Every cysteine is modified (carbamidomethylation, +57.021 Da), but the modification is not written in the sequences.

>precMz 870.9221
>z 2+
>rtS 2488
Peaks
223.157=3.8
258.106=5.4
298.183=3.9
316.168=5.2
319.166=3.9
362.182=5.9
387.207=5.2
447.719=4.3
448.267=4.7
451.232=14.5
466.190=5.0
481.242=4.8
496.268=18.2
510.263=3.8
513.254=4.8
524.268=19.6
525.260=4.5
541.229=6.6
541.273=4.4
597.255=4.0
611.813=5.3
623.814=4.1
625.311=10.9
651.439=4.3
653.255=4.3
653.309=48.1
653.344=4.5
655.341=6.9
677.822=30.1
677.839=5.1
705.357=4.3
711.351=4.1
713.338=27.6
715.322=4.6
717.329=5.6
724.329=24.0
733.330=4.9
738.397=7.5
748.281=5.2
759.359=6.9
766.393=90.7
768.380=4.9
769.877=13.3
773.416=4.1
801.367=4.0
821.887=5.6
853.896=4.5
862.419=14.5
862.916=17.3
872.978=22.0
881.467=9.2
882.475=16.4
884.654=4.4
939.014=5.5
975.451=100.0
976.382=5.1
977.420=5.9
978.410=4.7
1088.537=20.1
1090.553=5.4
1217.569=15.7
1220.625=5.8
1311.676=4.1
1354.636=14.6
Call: AMIAHEIPLNQGCMR
Reliability: very high, 99%
Other possibilities: n/a
Mods: only the fixed ones
Elemental formula: C72H121N23O21S3
Calculated monoisotopic mass: 1739.8270 Da
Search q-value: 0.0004
Measured neutral mass: 1739.830 Da
Assigned peaks:
| m/z | ion |
|---|---|
| 466.190 | y3 |
| 975.451 | y8 |
| 1088.537 | y9 |
| 1217.569 | y10 |
| 1354.636 | y11 |
| 677.822 | y11^2 |
| 713.338 | y12^2 |
| 769.877 | y13^2 |
| 316.168 | b3 |
| 387.207 | b4 |
| 524.268 | b5 |
| 653.309 | b6 |
| 766.393 | b7 |
| 1090.553 | b10 |
| 748.281 | y6-NH3 |
| 496.268 | a5 |
| 625.311 | a6 |
| 738.397 | a7 |
| 862.419 | parent-NH3^2 |
| 451.232 | internal IAHE |
| 862.916 | parent-NH3^2 iso1 |

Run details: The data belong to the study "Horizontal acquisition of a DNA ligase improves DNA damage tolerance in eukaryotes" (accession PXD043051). Sampled organism(s): Adineta vaga. Recorded for this sample: material: whole animal soluble protein extract. The proteins had been digested by trypsin. Analysis was carried out on timsTOF Pro.